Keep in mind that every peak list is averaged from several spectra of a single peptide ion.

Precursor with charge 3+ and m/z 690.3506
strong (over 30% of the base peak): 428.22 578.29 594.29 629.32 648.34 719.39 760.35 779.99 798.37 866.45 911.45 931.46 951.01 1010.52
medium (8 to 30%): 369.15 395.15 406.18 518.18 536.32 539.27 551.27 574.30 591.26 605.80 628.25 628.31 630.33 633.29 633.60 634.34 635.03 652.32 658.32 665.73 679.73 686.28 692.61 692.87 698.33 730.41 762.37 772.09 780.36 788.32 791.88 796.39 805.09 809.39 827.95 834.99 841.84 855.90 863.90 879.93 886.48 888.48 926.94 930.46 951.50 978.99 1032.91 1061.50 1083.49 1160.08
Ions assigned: {"629.32": "y6", "760.35": "y7 +M", "930.46": "y9 +GL", "798.37": "b7", "911.45": "b8 +I", "1010.52": "b9 +V", "428.22": "y8-H2O++", "926.94": "y17-H2O++", "780.36": "b7-H2O", "762.37": "b14-H2O++"}
Shortlist:
#1 VVHEEFGIVEGLMTTVHAT: 0.90
Modifications: none; Molecular formula: C92H145N23O29S; Calculated monoisotopic mass: 2068.0299 Da; Bond coverage: 6 of 18

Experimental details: The biological material was derived from Zea mays. The data were collected using CID fragmentation.